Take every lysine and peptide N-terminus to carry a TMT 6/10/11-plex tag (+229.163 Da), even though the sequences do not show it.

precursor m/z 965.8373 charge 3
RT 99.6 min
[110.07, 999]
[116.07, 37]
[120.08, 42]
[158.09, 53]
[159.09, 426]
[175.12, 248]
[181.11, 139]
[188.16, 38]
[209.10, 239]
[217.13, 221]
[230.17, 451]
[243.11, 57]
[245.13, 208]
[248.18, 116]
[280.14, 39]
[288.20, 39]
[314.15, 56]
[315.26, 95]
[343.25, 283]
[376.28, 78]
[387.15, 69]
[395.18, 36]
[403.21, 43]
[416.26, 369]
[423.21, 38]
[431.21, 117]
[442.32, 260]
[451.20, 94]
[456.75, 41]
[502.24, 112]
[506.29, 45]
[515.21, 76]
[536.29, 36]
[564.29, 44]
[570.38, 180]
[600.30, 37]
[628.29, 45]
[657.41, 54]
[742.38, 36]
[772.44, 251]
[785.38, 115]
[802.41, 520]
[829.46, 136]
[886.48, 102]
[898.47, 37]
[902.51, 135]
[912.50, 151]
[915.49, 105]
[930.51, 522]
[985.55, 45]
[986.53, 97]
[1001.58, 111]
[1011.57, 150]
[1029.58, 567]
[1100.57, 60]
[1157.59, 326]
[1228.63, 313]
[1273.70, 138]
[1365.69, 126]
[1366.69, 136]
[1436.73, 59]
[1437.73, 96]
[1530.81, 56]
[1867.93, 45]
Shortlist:
* LVQSDGTVPFWAHAGNAIPSSDQIR - firm, 99%
Chemical formula: C126[13C]4H200N35[15N]O39
Monoisotopic mass: 2894.4878 Da
Bond coverage: 20 of 24
Measured neutral mass: 2894.490 Da
Cleavage: one end was not made by the enzyme
Residues whose order the peaks leave open: P9-F10, P19-D22
Fragment ions: 110.07 imm H | 120.08 imm F | 158.09 y1-NH3 | 159.09 imm W | 175.12 y1 | 181.11 AH-CO internal | 209.10 AH internal | 217.13 PF-CO internal | 230.17 whole tag | 243.11 AGN internal | 245.13 PF internal | 280.14 AHA internal | 288.20 y2 | 314.15 AGNA internal | 315.26 a1 | 343.25 b1 | 387.15 PSSD internal | 395.18 WAH internal | 416.26 y3 | 431.21 PFW internal | 442.32 b2 | 502.24 PFWA internal | 515.21 PSSDQ internal | 570.38 b3 | 628.29 PSSDQI internal | 657.41 b4 | 772.44 b5 | 785.38 y7-NH3 | 802.41 y7 | 829.46 b6 | 898.47 b15++ | 902.51 a7 | 912.50 b7-H2O | 915.49 y8 | 930.51 b7 | 986.53 y9 | 1001.58 a8 | 1011.57 b8-H2O | 1029.58 b8 | 1100.57 y10 | 1157.59 y11 | 1228.63 y12 | 1273.70 b10 | 1365.69 y13 | 1366.69 y13 isotope | 1436.73 y14 | 1437.73 y14 isotope | 1530.81 b12

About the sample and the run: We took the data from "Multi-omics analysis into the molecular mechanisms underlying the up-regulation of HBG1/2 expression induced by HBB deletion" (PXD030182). The material is from Homo sapiens. Recorded for this sample: strain: HUDEP2; material: cells; mixed conditions: wild type and HBB knockout. Proteins were digested with trypsin. Recorded with HCD fragmentation (instrument: LTQ Orbitrap).